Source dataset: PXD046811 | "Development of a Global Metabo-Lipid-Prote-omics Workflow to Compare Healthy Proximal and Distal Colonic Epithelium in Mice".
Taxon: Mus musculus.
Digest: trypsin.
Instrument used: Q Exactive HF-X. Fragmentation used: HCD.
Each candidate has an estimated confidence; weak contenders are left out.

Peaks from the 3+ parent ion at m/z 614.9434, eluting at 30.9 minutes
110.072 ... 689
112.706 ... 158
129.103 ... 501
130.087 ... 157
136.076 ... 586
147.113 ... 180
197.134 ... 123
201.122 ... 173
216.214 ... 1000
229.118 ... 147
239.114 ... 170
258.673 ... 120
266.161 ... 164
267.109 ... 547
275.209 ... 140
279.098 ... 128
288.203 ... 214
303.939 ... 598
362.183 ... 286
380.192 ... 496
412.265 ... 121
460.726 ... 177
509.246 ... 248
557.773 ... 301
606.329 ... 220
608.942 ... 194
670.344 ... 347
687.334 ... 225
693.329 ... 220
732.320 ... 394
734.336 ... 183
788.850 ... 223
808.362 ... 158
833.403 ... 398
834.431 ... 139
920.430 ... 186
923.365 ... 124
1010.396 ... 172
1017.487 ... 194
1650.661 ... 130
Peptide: HELPTDDDSYEEHKK (0.99)
PTMs: none; Molecular formula: C78H115N21O31; Mass error: +0.9 ppm; Backbone bonds with an ion: 10 of 14; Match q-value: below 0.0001; Organism: Mus musculus; Neutral mass: 1841.808 Da
Peak identities:
y(1)	147.113
y(2)	275.209
y(3)	412.265
y(5)	670.344
y(6)	833.403
y(7)	920.430
y(7)^2+	460.726
y(12)^2+	732.320
y(13)^2+	788.850
b(2)	267.109
b(3)	380.192
b(6)	693.329
b(7)	808.362
b(8)	923.365
b(9)	1010.396
y(1)-H2O	129.103
y(1)-NH3	130.087
b(3)-H2O	362.183
a(2)	239.114
p-H2O^3+	608.942
internal HK	266.161
imm(H)	110.072
imm(Y)	136.076